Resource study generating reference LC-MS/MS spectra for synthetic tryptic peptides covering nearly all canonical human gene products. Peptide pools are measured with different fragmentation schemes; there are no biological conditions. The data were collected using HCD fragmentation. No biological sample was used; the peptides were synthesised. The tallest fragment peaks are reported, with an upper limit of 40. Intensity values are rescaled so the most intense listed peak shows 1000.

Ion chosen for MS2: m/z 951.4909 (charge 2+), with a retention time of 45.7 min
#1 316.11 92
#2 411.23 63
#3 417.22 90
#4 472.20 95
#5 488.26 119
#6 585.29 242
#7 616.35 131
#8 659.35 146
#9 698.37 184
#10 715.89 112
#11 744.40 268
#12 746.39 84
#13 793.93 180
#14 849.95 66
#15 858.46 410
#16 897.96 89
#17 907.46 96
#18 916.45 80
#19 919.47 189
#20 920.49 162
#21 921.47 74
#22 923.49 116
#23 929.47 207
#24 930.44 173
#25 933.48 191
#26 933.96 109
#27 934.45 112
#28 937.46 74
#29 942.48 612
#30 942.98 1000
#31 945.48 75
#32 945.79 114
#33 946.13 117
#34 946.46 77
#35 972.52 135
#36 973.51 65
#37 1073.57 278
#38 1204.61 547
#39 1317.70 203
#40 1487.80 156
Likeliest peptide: ADEVGLIMTNLEKANQR
Certainty: confident
Next best: none close
Mods: none
Formula: C79H136N24O28S
Calculated monoisotopic mass: 1900.9677 Da
Mass error: -0.2 ppm
Precursor neutral mass: 1900.967 Da
Stretches of unproven order: A1-D2, N10-E12, N15-R17
Peaks accounted for: 417.22 is y3; 488.26 is y4; 616.35 is y5; 972.52 is y8; 1073.57 is y9; 1204.61 is y10; 1317.70 is y11; 659.35 is y11++; 715.89 is y12++; 1487.80 is y13; 744.40 is y13++; 793.93 is y14++; 858.46 is y15++; 316.11 is b3; 472.20 is b5; 585.29 is b6; 698.37 is b7; 849.95 is y15-NH3++; 907.46 is y16-NH3++; 942.48 is precursor-H2O++; 942.98 is precursor-NH3++